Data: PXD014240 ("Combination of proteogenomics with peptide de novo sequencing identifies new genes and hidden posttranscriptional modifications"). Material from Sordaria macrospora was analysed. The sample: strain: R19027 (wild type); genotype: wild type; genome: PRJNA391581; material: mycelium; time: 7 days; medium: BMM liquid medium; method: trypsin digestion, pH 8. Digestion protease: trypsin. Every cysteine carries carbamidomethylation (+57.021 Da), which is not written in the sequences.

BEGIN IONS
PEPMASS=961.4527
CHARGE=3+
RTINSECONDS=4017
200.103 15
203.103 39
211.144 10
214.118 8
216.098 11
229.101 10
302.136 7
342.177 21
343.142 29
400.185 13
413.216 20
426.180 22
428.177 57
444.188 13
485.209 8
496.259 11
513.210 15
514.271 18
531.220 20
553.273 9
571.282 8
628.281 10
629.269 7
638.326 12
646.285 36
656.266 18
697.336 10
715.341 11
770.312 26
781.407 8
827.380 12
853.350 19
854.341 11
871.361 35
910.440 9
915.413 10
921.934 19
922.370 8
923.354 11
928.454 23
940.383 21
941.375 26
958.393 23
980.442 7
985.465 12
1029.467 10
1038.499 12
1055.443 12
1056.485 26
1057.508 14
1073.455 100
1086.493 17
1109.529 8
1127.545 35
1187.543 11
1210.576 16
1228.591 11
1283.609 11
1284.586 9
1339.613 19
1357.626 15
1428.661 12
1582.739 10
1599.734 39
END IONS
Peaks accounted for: 1073.455 y11; 428.177 PSGGE internal; 1599.734 b18; 203.103 y2; 646.285 y6; 1127.545 b13; 871.361 y9-H2O; 343.142 PMN internal; 928.454 b10; 958.393 y10-H2O; 342.177 b4; 531.220 y5-H2O; 413.216 b5; 1339.613 b15-H2O; 514.271 b6; 1210.576 b14-H2O; 200.103 AQ internal; 1357.626 b15; 444.188 PMNT internal; 400.185 y4-H2O; 1055.443 y11-H2O; 985.465 b11; 1038.499 b12-H2O; 1428.661 b16; 216.098 NT internal; 1283.609 y13; 496.259 b6-H2O; 1228.591 b14; 628.281 y6-H2O; 1582.739 b18-NH3; 229.101 PM internal; 211.144 PL internal; 910.440 b10-H2O; 553.273 b7-H2O; 571.282 b7; 781.407 b9; 214.118 b3; 1109.529 b13-H2O; 302.136 ATE internal; 629.269 y6-NH3
Candidates, best first: {"AAAQATGPLM[Oxidation]GAATEAGNPIPSGGEPMNTSP": 0.99}
Modifications: oxidation on M10
Elemental formula: C119H192N34O45S2
Mass error: +4.9 ppm
Bond coverage: 16 of 30
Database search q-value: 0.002
From protein: Protein phosphatase PP2A regulatory subunit A (SMACR_01919, A0A8S8ZHQ9)
Position in protein: 605-635
Species: Sordaria macrospora
Order taken from the database: P8-L9, G17-N18, P19-I20, P21-E25, P26-T29, S30-P31